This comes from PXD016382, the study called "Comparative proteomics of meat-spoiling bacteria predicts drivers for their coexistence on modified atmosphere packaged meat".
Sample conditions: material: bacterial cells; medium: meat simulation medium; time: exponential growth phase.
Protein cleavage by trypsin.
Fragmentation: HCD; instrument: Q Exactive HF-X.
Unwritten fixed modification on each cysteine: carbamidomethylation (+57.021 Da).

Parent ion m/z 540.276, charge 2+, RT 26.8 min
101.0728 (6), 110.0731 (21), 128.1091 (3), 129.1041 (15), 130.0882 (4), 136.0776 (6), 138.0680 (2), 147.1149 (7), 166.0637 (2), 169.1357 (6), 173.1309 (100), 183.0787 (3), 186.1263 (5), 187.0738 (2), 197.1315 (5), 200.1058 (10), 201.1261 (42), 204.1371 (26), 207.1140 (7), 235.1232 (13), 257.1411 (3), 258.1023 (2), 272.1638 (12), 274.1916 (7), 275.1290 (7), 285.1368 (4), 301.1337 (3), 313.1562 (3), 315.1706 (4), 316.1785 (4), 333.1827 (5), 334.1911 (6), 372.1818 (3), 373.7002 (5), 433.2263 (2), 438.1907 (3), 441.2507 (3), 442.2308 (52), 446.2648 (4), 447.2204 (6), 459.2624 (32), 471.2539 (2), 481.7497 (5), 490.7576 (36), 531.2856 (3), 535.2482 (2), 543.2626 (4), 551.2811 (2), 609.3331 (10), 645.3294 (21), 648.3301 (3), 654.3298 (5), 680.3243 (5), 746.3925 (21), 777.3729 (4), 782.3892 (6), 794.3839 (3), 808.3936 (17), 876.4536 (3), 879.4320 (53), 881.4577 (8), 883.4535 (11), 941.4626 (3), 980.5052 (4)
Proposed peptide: TVAYGEPSQK
Estimated probability: 0.90
Backbone bonds with an ion: 5 of 9 | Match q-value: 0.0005 | Protein: Xaa-Pro peptidase family protein (RAK27_06800, A0AAW9K7V1) | Protein positions: 239-248 | Species: Carnobacterium maltaromaticum | Order not shown by the fragments: T1-V2, G5-E6, P7-Q9
Interpreted peaks: 101.0728: immonium Q | 129.1041: y1-H2O | 130.0882: y1-NH3 | 136.0776: immonium Y | 147.1149: y1 | 173.1309: a2 | 187.0738: internal GE | 201.1261: b2 | 272.1638: b3 | 313.1562: internal PSQ | 441.2507: y4-H2O | 442.2308: y4-NH3 | 459.2624: y4 | 645.3294: y6 | 808.3936: y7 | 879.4320: y8